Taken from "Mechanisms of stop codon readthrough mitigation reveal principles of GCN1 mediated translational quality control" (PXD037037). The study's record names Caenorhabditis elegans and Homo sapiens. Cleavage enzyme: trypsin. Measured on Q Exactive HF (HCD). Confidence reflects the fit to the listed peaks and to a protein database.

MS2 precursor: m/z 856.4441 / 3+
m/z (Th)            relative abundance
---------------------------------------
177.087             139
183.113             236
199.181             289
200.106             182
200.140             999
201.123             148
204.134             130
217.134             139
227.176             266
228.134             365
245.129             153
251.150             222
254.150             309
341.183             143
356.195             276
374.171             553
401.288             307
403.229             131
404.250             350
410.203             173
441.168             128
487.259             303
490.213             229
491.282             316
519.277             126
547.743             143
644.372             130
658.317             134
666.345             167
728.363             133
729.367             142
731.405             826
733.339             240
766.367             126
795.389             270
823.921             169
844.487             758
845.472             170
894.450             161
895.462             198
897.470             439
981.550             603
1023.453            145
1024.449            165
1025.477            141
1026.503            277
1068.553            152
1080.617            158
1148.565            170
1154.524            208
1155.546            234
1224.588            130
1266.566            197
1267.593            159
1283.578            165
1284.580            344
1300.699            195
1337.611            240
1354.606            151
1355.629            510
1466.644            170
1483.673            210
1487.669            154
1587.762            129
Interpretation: GTIC[+57.0215]TQIHENLGYVHLSAGDLLR
Estimated confidence: 0.99
Elemental formula: C111H179N33O35S; Calculated monoisotopic mass: 2566.2962 Da; Precursor mass error: +5.6 ppm; Matched intensity: 35%; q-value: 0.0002; Precursor neutral mass: 2566.310 Da; Order not fixed by the main ion series: G1-I3, T5-I7, H8-N10, G12-Y13, A18-G19, L21-R23
Ion assignments: 731.41 y7; 844.49 y8; 981.55 y9; 897.47 y16(2+); 491.28 y9(2+); 254.15 b3-H2O; 401.29 y3; 1026.50 b19(2+); 1154.52 b10; 1300.70 y12; 1148.57 y20(2+); 1024.45 b9-NH3 13C; 1267.59 b11; 1080.62 y10; 1487.67 b13; 1068.55 y19(2+); 1023.45 b9-NH3; 644.37 y6
Further peaks fit a co-eluting peptide: NIQAEEMVEFDSGIK [z=2] - 228.13 b2; 356.20 b3; 404.25 y4; 519.28 y5; 666.35 y6; 795.39 y7; 894.45 y8; 1283.58 y11